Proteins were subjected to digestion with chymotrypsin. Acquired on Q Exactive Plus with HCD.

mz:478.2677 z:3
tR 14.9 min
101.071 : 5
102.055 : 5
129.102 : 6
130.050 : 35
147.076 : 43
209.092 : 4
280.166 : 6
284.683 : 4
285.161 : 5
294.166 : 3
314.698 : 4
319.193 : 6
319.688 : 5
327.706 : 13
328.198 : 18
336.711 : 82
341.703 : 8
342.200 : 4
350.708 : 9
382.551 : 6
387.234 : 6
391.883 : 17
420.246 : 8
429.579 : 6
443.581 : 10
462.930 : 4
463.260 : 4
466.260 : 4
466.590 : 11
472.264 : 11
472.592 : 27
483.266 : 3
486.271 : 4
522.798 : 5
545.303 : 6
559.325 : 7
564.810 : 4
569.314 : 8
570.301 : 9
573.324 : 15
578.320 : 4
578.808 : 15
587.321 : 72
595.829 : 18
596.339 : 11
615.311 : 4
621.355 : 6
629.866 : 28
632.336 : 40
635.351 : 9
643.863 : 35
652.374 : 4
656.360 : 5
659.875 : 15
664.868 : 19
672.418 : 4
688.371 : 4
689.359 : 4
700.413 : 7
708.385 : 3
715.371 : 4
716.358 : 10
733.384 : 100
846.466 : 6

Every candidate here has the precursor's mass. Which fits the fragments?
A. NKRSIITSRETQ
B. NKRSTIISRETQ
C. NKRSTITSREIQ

NKRSTITSREIQ (C).

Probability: 0.99
Labelled peaks: 101.071 (immonium Q), 102.055 (immonium E), 130.050 (y_1-NH3), 147.076 (y_1), 285.161 (b_5-H2O 2+), 294.166 (b_5 2+), 341.703 (b_6-H2O 2+), 350.708 (b_6 2+), 472.264 (parent-H2O 3+), 472.592 (parent-NH3 3+), 522.798 (b_9 2+), 545.303 (y_4), 569.314 (b_5-H2O), 570.301 (b_5-NH3), 578.320 (b_10-H2O 2+), 578.808 (b_10-NH3 2+), 587.321 (b_5), 595.829 (y_10 2+), 615.311 (y_5-NH3), 632.336 (y_5), 635.351 (b_11-NH3 2+), 643.863 (b_11 2+), 659.875 (y_11 2+), 672.418 (a_6), 700.413 (b_6), 715.371 (y_6-H2O), 716.358 (y_6-NH3), 733.384 (y_6), 846.466 (y_7)